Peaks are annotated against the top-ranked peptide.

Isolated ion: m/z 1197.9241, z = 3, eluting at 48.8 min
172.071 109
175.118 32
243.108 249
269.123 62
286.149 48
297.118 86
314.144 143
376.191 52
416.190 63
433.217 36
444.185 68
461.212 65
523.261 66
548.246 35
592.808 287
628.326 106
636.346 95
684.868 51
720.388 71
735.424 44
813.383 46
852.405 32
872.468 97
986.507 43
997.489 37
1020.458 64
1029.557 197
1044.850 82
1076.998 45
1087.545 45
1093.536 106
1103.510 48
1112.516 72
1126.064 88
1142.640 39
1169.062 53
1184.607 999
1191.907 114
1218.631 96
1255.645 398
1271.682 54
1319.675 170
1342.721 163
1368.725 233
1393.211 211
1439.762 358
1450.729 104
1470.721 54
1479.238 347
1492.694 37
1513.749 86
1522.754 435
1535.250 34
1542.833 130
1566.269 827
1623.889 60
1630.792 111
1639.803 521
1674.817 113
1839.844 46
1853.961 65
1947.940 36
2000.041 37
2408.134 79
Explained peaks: 175.118 y1 +R, 376.191 y3 +SN, 523.261 y4 +F, 636.346 y5 +L, 872.468 y7 +HV, 986.507 y8 +N, 1087.545 y9 +T, 1184.607 y10 +P, 592.808 y10 2+, 1255.645 y11 +A, 628.326 y11 2+, 1368.725 y12 +L, 684.868 y12 2+, 1439.762 y13 +A, 720.388 y13 2+, 1623.889 y15 +AI, 1853.961 y17 +TE, 1218.631 y22 2+, 1319.675 y24 2+ +TT, 1393.211 y25 2+ +F, 1450.729 y26 2+ +D, 1479.238 y27 2+ +G, 1522.754 y28 2+ +S, 1566.269 y29 2+ +S, 1639.803 y30 2+ +F, 172.071 b2 +GN, 243.108 b3 +A, 314.144 b4 +A, 461.212 b5 +F, 548.246 b6 +S, 1020.458 b20 2+, 1076.998 b21 2+ +I, 1112.516 b22 2+ +A, 1169.062 b23 2+ +L, 2408.134 b24 +A, 1535.250 b30 2+, 1470.721 y27-NH3 2+, 1513.749 y28-H2O 2+, 1630.792 y30-H2O 2+, 297.118 b4-NH3, 444.185 b5-NH3, 1103.510 b22-H2O 2+, 286.149 a4, 433.217 a5, 1191.907 parent-H2O 3+
Possible sequences:
#1 GNAAFSSGDFTTAINHFTEAIALAPTNHVLFSNR, probability 99%
Chemical formula: C160H239N45O50; Precursor mass error: -1.0 ppm; Share of listed intensity explained: 84%; Bond coverage: 24 of 33; Measured neutral mass: 3590.750 Da; Residues whose order the peaks leave open: G1-N2, A13-F17, T18-E19, H28-V29, S32-N33

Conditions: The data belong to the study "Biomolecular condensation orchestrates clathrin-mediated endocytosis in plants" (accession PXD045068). The sample comes from Arabidopsis thaliana. Sample details: strain: PSB-D; material: cell suspension culture. Enzyme: trypsin. The instrument used was Q Exactive.